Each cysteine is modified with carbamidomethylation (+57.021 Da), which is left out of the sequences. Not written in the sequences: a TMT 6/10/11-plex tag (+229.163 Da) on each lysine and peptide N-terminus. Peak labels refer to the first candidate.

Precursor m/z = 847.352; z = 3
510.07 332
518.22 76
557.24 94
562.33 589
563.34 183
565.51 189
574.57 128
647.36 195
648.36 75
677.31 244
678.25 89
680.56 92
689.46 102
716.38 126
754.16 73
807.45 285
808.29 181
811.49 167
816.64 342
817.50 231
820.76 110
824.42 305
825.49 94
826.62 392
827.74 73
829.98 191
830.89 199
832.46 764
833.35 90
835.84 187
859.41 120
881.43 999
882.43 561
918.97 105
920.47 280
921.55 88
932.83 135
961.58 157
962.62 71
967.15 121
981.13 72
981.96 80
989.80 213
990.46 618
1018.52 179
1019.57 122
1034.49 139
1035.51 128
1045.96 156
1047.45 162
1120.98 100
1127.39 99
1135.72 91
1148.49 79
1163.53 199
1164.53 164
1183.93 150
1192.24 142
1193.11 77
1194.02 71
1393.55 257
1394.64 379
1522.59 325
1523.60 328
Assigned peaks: 510.07: y8++ | 518.22: b3 | 562.33: y4 | 563.34: y4 13C | 574.57: y9++ | 647.36: b4 | 648.36: b4 13C | 677.31: y5 | 678.25: y5 13C | 689.46: y11++ | 754.16: y12++ | 807.45: b5 | 808.29: b5 13C | 824.42: y6 | 825.49: y6 13C | 881.43: y7 | 882.43: y7 13C | 920.47: b6 | 921.55: b6 13C | 932.83: b14++ | 981.13: b15-H2O++ | 989.80: b15++ | 1018.52: y8 | 1019.57: y8 13C | 1034.49: b7 | 1127.39: b17++ | 1163.53: b8 | 1164.53: b8 13C | 1183.93: b18++ | 1393.55: b10 | 1522.59: b11 | 1523.60: b11 13C
Top candidate: AGCECLNES[Formyl]DEHGFDNCLR [fairly confident, 85%]
PTMs: formylation on S9
Formula: C98[13C]4H155N30[15N]O39S3
Intensity explained: 55%
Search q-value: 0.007
Protein: Thioredoxin-like protein 1 (TXNL1, O43396)
Protein positions: 133-151
Protein's organism: Homo sapiens
Observed mass: 2539.034 Da
Order taken from the database: A1-C3, S9-D10, N16-C17

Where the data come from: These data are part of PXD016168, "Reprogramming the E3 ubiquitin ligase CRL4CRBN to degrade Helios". The sample analysed here came from Homo sapiens. Sample conditions: run type: fraction series; strain: Jurkat; material: cells; health: T-cell acute lymphoblastic leukemia cell line; time: 4 hours; tmt channels: vehicle (DMSO) x3, ALV1 1 µM, ALV2 1 µM; fraction: 23. Enzymatic digestion was performed using trypsin. Tandem mass spectra were obtained on Orbitrap Fusion Lumos by means of CID fragmentation. Fragments were measured at unit resolution, so match them within 0.5 m/z.